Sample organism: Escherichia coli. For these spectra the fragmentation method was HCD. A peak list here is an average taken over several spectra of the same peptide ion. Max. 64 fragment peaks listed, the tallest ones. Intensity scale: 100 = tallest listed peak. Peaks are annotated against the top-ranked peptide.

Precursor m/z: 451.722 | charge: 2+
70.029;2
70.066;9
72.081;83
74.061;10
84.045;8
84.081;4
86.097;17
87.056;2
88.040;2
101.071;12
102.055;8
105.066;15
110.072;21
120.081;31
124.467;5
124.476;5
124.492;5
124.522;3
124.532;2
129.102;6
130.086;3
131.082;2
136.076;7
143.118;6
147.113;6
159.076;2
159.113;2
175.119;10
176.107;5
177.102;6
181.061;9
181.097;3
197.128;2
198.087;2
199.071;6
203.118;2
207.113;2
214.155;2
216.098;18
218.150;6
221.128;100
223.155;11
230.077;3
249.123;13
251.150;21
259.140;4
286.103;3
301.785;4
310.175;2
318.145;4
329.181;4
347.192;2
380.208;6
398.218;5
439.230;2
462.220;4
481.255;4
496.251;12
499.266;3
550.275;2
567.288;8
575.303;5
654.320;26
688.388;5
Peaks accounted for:
175.119 → y1 +R
439.230 → y3 +YT
496.251 → y4 +G
567.288 → y5 +A
654.320 → y6 +S
249.123 → b2 +TF
259.140 → y2-NH3
318.145 → b3-H2O
74.061 → a1
221.128 → a2
198.087 → int SAG-H2O
216.098 → int SAG
120.081 → Imm-F
136.076 → Imm-Y
Peptide call: TFSAGYTR
Probability: 99%
Modifications: none
Share of listed intensity explained: 41%
Protein match: Ribonuclease HI (rnhA, P0A7Y4)
Residues the ladder does not order: T1-F2, Y6-T7